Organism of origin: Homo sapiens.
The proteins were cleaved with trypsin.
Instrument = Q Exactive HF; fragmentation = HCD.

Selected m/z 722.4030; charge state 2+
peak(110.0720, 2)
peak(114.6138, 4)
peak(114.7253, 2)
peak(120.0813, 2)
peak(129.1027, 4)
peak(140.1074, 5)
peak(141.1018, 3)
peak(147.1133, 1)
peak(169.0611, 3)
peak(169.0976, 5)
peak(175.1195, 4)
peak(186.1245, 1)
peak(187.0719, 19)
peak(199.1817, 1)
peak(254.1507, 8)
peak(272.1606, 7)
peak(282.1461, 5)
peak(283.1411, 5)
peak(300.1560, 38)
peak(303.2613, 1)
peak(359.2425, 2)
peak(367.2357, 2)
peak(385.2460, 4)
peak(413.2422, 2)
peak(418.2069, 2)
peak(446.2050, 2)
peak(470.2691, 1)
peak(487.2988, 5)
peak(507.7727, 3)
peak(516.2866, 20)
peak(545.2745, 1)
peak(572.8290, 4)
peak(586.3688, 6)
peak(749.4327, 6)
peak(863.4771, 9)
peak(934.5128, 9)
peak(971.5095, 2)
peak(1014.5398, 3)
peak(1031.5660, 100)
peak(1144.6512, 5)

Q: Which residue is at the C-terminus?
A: Arginine, R.

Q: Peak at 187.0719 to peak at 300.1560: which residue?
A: A difference of 113.0841 is observed; it matches leucine or isoleucine (L/I), residue mass 113.0841.

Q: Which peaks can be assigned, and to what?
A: 175.12 y1 +R; 359.24 y2 +K[Propionyl]; 487.30 y3 +Q; 586.37 y4 +V; 749.43 y5 +Y; 863.48 y6 +N; 934.51 y7 +A; 1031.57 y8 +P; 516.29 y8^2; 1144.65 y9 +I; 572.83 y9^2; 187.07 b2 +EG; 300.16 b3 +I; 413.24 b4 +I; 470.27 y3-NH3; 1014.54 y8-NH3; 507.77 y8-NH3^2; 169.06 b2-H2O; 282.15 b3-H2O; 272.16 a3; 385.25 a4; 141.10 internal PA-CO; 169.10 internal PA; 283.14 internal PAN; 446.21 internal PANY; 545.27 internal PANYV

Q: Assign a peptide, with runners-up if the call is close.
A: EGIIPANYVQK[Propionyl]R (0.90)

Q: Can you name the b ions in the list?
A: b2, b3 and b4.